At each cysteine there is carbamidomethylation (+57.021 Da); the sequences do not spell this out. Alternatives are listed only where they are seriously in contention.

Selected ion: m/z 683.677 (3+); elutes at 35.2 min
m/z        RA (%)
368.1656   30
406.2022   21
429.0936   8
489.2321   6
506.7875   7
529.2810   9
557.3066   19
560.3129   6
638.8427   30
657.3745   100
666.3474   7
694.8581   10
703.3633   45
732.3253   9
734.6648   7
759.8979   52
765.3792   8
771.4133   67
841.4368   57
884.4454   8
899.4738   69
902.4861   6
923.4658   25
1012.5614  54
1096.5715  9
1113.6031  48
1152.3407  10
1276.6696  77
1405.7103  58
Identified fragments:
560.3129: y5
657.3745: y6
771.4133: y7
899.4738: y8
1012.5614: y9
506.7875: y9++
1113.6031: y10
557.3066: y10++
1276.6696: y11
638.8427: y11++
1405.7103: y12
703.3633: y12++
759.8979: y13++
841.4368: y14++
368.1656: b3
1096.5715: y10-NH3
406.2022: int. YIE
ID: GFYYIEYTLQNPGEARK [0.99]
Mods: none; Elemental formula: C95H137N23O28; Calculated monoisotopic mass: 2048.0003 Da; Share of listed intensity explained: 87%; Taxon: Arabidopsis thaliana; Precursor neutral mass: 2048.009 Da

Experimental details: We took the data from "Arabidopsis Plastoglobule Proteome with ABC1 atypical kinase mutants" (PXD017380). The analysed material came from Arabidopsis thaliana. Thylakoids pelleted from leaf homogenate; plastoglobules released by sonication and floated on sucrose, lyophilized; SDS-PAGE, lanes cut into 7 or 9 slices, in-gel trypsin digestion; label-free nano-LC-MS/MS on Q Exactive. Recorded for this sample: strain: Col-0; time: 2.5 weeks growth; medium: soil, 16 hour photoperiod. The proteins underwent trypsin digestion. Spectra were acquired on Q Exactive.